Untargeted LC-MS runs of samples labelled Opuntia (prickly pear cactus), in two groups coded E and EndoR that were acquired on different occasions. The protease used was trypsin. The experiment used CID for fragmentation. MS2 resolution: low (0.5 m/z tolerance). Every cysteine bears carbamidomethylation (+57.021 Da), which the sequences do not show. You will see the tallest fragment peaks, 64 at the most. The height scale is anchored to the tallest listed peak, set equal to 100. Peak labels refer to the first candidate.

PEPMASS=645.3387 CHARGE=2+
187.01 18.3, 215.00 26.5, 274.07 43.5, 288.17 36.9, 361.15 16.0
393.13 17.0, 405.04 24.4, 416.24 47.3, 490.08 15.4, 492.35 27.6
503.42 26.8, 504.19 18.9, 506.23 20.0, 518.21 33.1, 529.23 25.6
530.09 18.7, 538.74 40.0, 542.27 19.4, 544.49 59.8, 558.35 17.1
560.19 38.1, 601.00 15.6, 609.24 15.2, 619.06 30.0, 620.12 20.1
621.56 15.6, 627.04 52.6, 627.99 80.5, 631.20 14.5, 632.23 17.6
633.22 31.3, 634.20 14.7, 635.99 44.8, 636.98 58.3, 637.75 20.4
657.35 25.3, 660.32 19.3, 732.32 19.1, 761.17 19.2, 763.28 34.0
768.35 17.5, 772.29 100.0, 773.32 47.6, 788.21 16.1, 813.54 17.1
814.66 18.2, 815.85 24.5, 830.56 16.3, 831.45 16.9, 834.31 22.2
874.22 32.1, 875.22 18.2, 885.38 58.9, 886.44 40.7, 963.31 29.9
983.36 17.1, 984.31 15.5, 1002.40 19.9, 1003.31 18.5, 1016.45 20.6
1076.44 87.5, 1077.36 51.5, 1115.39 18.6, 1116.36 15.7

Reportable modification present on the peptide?
No.

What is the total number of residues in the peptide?
A total of 11 residues.

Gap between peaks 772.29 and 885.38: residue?
The gap comes to 113.09. The residue that fits is leucine or isoleucine (L/I), residue mass 113.08.

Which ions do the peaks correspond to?
288.17 → y2
416.24 → y3
529.23 → y4
657.35 → y5
772.29 → y6
885.38 → y7
1016.45 → y8
544.49 → y9^2
274.07 → b3
405.04 → b4
518.21 → b5
633.22 → b6
761.17 → b7
1002.40 → b9
1115.39 → b10
635.99 → parent-H2O^2
634.20 → b6+i
773.32 → y6+i
886.44 → y7+i
1116.36 → b10+i

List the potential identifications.
MAAMIDQLQIR (confidence 99%)

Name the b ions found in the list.
b3, b4, b5, b6, b7, b9 and b10.

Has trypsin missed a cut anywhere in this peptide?
No, none.